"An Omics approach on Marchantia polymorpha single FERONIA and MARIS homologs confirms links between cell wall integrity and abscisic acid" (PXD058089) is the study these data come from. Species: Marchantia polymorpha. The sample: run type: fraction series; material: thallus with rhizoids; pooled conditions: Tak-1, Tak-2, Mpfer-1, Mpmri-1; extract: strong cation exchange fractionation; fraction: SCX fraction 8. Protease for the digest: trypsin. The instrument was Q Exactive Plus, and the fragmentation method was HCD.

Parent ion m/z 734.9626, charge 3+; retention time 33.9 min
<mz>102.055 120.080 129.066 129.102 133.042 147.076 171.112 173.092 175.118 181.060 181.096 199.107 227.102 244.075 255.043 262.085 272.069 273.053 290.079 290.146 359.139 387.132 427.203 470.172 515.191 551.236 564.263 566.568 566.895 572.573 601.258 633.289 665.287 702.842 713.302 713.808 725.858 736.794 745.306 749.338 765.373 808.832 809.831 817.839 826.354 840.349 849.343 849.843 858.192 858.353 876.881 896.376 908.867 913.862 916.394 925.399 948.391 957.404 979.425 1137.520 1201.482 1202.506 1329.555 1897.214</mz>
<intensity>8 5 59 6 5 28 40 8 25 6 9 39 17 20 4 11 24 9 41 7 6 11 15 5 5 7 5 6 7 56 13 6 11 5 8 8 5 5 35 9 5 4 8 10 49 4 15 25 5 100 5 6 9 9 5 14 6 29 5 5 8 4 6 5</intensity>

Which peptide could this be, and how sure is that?
EC(+57.02)PTPEC(+57.02)GAGTFM(+15.99)ANHHDR
Est. probability: 99%

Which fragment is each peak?
858.353 (y15++); 129.066 (GA internal); 826.354 (y15-CH4SO++); 290.079 (b2); 171.112 (PT-CO internal); 199.107 (PT internal); 745.306 (y13++); 957.404 (y17++); 849.843 (y15-NH3++); 175.118 (y1); 272.069 (b2-H2O); 227.102 (PE internal); 427.203 (y3); 849.343 (y15-H2O++); 925.399 (y17-CH4SO++); 601.258 (y10++); 665.287 (y12++); 387.132 (b3); 262.085 (a2); 749.338 (y6); 181.096 (PT-H2O internal); 908.867 (y16++); 102.055 (a1); 713.808 (y13-CH4SO++ M+1); 713.302 (y13-CH4SO++); 809.831 (y14++); 290.146 (y2); 1329.555 (y12); 948.391 (y17-H2O++); 359.139 (a3); 896.376 (y7); 633.289 (y12-CH4SO++); 564.263 (y4); 470.172 (b4-H2O); 133.042 (imm(C(cam))); 1137.520 (y10-CH4SO); 876.881 (y16-CH4SO++); 736.794 (y13-NH3++); 515.191 (PEC(+57.02)GA internal); 120.080 (imm(F))

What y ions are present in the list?
y1, y2, y3, y4, y6, y7, y10, y12, y13, y14, y15, y16 and y17.

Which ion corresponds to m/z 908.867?
You are looking at y16++ at m/z 908.867, which corresponds to the last 16 residues (TPECGAGTFMANHHDR), charge 2+.

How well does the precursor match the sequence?
Taking 734.9632 as the calculated m/z, the error equals -0.8 ppm.